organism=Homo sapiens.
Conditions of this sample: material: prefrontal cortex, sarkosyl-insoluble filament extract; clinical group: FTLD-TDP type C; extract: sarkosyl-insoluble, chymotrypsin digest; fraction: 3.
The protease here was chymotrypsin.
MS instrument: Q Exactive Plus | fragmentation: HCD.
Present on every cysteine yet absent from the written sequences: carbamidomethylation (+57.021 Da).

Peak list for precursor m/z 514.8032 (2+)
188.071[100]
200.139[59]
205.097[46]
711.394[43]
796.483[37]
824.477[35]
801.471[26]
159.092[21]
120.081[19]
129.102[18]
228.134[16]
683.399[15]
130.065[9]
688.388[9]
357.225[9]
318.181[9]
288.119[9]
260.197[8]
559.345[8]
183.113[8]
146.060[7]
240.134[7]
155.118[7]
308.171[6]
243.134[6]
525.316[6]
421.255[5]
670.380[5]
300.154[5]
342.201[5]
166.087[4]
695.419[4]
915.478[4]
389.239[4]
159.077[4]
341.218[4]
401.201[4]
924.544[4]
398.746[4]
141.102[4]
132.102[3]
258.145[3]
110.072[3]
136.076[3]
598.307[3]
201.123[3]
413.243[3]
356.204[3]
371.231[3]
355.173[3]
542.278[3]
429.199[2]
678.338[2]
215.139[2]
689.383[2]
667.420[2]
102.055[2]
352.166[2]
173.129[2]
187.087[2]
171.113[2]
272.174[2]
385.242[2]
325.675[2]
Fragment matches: 132.102 [y1+], 260.197 [y2+], 389.239 [y3+], 559.345 [y5+], 688.388 [y6+], 801.471 [y7+], 228.134 [b2+], 341.218 [b3+], 371.231 [y3-H2O+], 670.380 [y6-H2O+], 200.139 [a2+], 300.154 [internal LEG], 413.243 [internal ILEG], 429.199 [internal EGLE], 102.055 [Imm-E]
Call: NILEGLEKL
P(correct): 99%
PTMs: none | Theoretical neutral mass: 1027.5914 Da | Error: +0.5 ppm | Share of listed intensity explained: 24% | Bond coverage: 6 of 8 | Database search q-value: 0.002 | Source protein: Microtubule-associated protein 1B (MAP1B, P46821) | Residues: 497-505 | Taxon: Homo sapiens